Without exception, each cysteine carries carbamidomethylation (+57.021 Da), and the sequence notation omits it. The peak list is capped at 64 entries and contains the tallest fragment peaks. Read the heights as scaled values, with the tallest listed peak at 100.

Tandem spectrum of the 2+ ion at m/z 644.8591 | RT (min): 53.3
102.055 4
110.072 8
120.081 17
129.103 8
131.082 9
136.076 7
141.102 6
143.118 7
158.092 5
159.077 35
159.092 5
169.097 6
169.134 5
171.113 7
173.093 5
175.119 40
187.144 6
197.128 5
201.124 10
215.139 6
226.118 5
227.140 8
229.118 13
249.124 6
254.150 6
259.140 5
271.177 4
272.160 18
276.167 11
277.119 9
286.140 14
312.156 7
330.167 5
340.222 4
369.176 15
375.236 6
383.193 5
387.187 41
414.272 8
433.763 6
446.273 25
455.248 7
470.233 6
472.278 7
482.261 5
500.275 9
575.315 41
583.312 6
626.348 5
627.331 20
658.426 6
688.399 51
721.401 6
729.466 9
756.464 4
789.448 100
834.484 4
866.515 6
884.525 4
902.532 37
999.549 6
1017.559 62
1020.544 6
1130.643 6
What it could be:
1. TGLDLTIEAVTR (99%)
Matched intensity: 76%
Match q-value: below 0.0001
Protein: Diterpenoid dioxygenase (ditF, Q0RK23)
Location: 27-38
Precursor neutral mass: 1287.704 Da
Order not fixed by the main ion series: T1-G2
Fragment ions: 789.448 -> y(7)+, 1017.559 -> y(9)+, 688.399 -> y(6)+, 387.187 -> b(4)+, 575.315 -> y(5)+, 175.119 -> y(1)+, 902.532 -> y(8)+, 159.077 -> b(2)+, 446.273 -> y(4)+, 272.160 -> b(3)+, 369.176 -> b(4)-H2O+, 286.140 -> int(GLD), 229.118 -> int(LD), 276.167 -> y(2)+, 201.124 -> int(VT), 131.082 -> a(2)+, 500.275 -> b(5)+, 472.278 -> a(5)+, 171.113 -> int(GL), 143.118 -> int(GL-CO), 312.156 -> int(DLT-H2O), 215.139 -> int(LT), 583.312 -> b(6)-H2O+, 187.144 -> int(LT-CO), 1130.643 -> y(10)+, 375.236 -> y(3)+, 999.549 -> y(9)-H2O+, 254.150 -> b(3)-H2O+, 482.261 -> b(5)-H2O+, 197.128 -> int(LT-H2O), 259.140 -> y(2)-NH3+, 158.092 -> y(1)-NH3+, 330.167 -> int(DLT), 884.525 -> y(8)-H2O+, 102.055 -> imm(E)

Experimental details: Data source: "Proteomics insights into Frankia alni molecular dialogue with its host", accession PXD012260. organism=Frankia alni ACN14a. The sample: strain: ACN14a. For digestion, trypsin was used. The data come from Q Exactive.